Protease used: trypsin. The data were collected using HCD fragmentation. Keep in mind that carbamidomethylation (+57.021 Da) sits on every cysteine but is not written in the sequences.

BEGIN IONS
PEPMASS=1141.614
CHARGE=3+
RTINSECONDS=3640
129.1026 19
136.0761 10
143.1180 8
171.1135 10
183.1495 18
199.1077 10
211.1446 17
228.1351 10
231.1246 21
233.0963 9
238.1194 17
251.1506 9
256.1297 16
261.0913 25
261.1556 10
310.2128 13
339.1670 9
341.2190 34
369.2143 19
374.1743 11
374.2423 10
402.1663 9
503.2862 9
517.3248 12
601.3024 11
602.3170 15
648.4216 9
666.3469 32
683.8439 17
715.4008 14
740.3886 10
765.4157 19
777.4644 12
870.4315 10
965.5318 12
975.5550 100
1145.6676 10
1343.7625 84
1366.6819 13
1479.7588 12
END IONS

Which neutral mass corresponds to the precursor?
Taking the proton mass 1.00728 off the m/z and then multiplying by 3 gives 3421.820 Da.

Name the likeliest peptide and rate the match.
GIVKHLEGMSDQAIMELNLPTGIPIVYELNK, 99%

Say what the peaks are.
{"y(8)": 975.56, "y(12)": 1343.76, "LNL internal": 341.22, "y(5)": 666.35, "ME internal": 261.09, "y(6)": 765.42, "y(1)-H2O": 129.10, "LPTG internal": 369.21, "LP-CO internal": 183.15, "LP internal": 211.14, "PTG-H2O internal": 238.12, "b(13)^2+": 683.84, "PTG internal": 256.13, "PIVYE internal": 602.32, "PIVYEL internal": 715.40, "PIV internal": 310.21, "b(13)": 1366.68, "b(5)-H2O": 517.32, "b(14)": 1479.76, "b(9)": 965.53, "b(7)": 777.46, "IME internal": 374.17, "y(3)": 374.24, "immonium Y": 136.08, "y(2)": 261.16, "b(16)^2+": 870.43, "b(14)^2+": 740.39, "LN internal": 228.14, "y(10)": 1145.67, "b(2)": 171.11, "PT internal": 199.11, "HL internal": 251.15, "b(6)": 648.42, "ME-CO internal": 233.10, "y(4)": 503.29, "SDQA internal": 402.17, "a(2)": 143.12}

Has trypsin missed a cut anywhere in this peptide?
Missed cleavages: 1; C-terminal to K4.

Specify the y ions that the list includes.
y2, y3, y4, y5, y6, y8, y10 and y12.